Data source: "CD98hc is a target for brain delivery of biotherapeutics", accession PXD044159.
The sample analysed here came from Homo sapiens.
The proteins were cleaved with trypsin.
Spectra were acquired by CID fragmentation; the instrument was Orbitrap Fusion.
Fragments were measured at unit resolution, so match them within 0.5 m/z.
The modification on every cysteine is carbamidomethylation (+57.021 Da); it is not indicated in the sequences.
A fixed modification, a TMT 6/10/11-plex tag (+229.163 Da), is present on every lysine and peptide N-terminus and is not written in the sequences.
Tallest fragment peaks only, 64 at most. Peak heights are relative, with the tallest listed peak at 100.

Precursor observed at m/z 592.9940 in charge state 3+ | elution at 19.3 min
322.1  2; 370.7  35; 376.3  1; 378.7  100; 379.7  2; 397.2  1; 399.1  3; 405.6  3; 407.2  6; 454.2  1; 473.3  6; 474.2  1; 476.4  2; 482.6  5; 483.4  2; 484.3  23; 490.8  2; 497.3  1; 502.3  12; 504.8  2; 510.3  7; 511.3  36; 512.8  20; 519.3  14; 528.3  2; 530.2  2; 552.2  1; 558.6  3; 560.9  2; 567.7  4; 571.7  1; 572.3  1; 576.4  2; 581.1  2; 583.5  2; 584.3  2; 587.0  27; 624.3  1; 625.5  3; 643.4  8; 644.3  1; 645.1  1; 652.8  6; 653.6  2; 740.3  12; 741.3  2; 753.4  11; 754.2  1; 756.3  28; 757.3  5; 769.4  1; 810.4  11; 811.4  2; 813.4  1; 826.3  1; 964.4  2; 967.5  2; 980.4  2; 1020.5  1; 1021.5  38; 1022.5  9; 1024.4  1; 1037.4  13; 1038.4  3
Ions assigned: 473.3 is y2 +PK, 530.2 is y3 +G, 643.4 is y4 +P(+15.99), 322.1 is y4^2, 756.3 is y5 +P(+15.99), 378.7 is y5^2, 407.2 is y6^2 +G, 967.5 is y8 +PG, 484.3 is y8^2, 512.8 is y9^2 +G, 753.4 is b6, 810.4 is b7 +G, 405.6 is b7^2, 964.4 is b9 +PG, 1021.5 is b10 +G, 511.3 is b10^2, 652.8 is b13^2 +P(+15.99)P(+15.99)G, 510.3 is b4-H2O, 502.3 is b10-H2O^2, 587.0 is p-H2O^3, 474.2 is y2 13C, 644.3 is y4 13C, 754.2 is b6 13C, 757.3 is y5 13C, 811.4 is b7 13C, 1022.5 is b10 13C
First choice: GPSGPQGPGGP(+15.99)P(+15.99)GPK
Certainty: 0.40
Other candidates: GPSGPQGP(+15.99)GGPP(+15.99)GPK (confidence 0.30)